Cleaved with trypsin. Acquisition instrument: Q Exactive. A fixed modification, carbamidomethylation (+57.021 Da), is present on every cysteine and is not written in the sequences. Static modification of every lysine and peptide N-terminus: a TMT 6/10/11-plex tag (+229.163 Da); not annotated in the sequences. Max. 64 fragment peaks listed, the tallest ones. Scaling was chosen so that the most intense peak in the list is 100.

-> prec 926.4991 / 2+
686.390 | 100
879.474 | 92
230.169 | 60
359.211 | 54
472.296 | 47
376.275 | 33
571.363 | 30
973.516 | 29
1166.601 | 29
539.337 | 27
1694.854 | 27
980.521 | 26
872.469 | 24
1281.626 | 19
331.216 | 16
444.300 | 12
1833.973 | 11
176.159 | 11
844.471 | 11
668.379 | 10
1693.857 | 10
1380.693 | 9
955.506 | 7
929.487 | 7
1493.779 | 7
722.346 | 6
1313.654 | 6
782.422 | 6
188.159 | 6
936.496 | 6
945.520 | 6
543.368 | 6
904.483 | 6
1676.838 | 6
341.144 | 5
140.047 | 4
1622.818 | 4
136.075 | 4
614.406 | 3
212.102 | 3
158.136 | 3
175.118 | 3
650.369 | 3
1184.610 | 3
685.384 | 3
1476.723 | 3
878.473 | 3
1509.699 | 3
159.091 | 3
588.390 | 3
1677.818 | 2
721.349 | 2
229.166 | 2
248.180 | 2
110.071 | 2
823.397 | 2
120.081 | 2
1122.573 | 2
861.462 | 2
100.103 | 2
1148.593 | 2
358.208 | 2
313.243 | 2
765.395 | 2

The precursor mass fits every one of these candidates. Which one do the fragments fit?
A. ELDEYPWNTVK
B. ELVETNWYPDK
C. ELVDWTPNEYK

It is C, ELVDWTPNEYK.

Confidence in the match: near certain, 99%
Labelled peaks: imm. Y = 136.075, imm. W = 159.091, PN internal = 212.102, intact tag = 230.169, a1 = 331.216, PNE internal = 341.144, b1 = 359.211, y1 = 376.275, a2 = 444.300, b2 = 472.296, y2 = 539.337, a3 = 543.368, b3 = 571.363, y3-H2O = 650.369, y3 = 668.379, b4 = 686.390, y4-NH3 = 765.395, y4 = 782.422, a5 = 844.471, y5-H2O = 861.462, b5 = 872.469, y5 = 879.474, a6 = 945.520, b6-H2O = 955.506, b6 = 973.516, y6 = 980.521, y7-H2O = 1148.593, y7 = 1166.601, b8 = 1184.610, y8 = 1281.626, b9 = 1313.654, y9 = 1380.693, b10 = 1476.723, y10 = 1493.779